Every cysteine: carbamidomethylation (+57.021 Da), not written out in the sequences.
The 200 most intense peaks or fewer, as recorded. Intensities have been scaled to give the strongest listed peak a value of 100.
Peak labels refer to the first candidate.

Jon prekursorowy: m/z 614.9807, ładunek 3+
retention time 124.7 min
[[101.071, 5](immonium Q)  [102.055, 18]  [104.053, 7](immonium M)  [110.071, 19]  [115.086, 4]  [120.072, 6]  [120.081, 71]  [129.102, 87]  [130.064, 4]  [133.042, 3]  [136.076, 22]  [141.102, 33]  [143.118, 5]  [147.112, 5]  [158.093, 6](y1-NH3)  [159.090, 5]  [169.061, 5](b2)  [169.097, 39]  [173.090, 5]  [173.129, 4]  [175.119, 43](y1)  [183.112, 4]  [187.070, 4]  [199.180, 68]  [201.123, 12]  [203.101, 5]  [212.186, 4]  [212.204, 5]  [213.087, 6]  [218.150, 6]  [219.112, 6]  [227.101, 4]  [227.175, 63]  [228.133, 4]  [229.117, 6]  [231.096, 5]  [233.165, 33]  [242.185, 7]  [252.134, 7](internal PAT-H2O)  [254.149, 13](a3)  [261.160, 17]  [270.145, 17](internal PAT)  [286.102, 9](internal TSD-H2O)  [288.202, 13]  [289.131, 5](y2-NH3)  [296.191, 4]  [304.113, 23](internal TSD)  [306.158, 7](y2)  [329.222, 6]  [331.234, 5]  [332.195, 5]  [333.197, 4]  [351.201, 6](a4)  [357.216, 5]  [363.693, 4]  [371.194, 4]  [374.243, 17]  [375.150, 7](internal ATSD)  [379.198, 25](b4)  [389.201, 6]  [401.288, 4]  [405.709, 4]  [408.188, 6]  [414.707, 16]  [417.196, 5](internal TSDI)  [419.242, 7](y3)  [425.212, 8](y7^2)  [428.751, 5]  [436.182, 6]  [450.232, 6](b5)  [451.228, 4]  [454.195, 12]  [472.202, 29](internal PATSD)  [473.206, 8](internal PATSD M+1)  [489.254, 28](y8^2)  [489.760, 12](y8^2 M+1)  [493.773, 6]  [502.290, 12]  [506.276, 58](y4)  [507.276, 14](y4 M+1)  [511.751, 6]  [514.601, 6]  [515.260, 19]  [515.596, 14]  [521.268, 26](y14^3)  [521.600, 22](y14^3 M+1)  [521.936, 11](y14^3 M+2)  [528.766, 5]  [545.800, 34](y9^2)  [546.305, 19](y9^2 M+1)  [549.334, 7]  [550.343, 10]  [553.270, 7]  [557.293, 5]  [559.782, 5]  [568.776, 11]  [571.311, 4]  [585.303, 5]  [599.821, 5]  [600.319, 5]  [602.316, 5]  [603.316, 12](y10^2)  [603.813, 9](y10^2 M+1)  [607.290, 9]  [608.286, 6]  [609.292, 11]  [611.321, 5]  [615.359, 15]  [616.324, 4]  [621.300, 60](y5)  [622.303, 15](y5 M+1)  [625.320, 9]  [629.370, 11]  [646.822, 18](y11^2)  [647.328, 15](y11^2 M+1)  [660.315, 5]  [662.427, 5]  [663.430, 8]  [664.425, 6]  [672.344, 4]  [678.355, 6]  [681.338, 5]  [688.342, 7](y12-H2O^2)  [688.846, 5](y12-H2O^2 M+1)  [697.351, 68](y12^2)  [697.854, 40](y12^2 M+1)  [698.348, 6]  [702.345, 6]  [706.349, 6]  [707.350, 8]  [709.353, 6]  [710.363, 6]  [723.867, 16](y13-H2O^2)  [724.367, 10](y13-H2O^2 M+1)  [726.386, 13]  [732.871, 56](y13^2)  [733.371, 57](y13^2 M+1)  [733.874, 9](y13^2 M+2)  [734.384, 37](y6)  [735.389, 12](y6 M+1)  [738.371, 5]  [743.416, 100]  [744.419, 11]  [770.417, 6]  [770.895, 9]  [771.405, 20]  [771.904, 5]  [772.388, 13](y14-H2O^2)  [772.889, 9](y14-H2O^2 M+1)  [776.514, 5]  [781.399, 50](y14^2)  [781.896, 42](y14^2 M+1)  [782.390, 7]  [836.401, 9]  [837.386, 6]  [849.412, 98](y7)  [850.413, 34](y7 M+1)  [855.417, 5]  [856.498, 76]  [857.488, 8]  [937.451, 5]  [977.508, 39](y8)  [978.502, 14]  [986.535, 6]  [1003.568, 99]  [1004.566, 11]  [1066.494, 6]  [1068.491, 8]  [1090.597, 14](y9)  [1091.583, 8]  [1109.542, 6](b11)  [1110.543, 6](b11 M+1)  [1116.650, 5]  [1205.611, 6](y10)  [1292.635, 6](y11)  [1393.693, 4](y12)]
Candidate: [-17.0265]-QGLPATSDIKDIDSLMR (99%)
Mods: cyclisation to pyroglutamate on the N-terminus | Molecular formula: C78H131N21O28S | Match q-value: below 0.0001 | Source protein: Phospholipid-transporting ATPase IA (Atp8a1, P70704) | Neutral mass: 1841.920 Da
Probably co-isolated: LLFLNNNLLR, 2+, precursor 615.37. Ions: b2 227.175, y2 288.202, b3 374.243, y3 401.288, y5 629.370, y6 743.416, y7 856.498, y8 1003.568, y9 1116.650

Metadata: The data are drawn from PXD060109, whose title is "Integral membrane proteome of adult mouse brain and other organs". Source organism: Mus musculus. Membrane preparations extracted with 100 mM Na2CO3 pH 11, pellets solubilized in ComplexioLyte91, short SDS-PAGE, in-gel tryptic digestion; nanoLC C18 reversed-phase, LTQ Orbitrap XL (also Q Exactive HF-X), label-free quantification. Sample conditions: genotype: wild type; material: forebrain; extract: integral membrane fraction (carbonate-extracted); time: adult. The peptides result from digestion with trypsin.